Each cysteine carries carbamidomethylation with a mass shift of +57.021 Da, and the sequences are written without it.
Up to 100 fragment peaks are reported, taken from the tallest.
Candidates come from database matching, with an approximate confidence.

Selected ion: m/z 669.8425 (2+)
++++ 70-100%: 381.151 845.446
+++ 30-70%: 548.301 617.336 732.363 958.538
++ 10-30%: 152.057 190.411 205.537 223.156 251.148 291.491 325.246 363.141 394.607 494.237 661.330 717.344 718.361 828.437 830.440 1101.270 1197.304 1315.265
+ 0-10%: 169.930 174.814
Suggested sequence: NEHIIDEANRK - 0.99
Explained intensity: 70% | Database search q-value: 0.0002 | Precursor neutral mass: 1337.670 Da
Labelled peaks:
- 223.156: int. HI-CO
- 251.148: int. HI
- 363.141: b3-H2O
- 381.151: b3
- 494.237: b4
- 548.301: y9^2
- 617.336: y5
- 661.330: precursor-NH3^2
- 732.363: y6
- 845.446: y7
- 958.538: y8

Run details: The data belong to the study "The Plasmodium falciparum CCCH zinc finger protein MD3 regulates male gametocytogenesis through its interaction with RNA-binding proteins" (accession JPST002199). Experimental condition: organism: Plasmodium falciparum. Proteins were cut into peptides with trypsin. Which fragmentation method? HCD.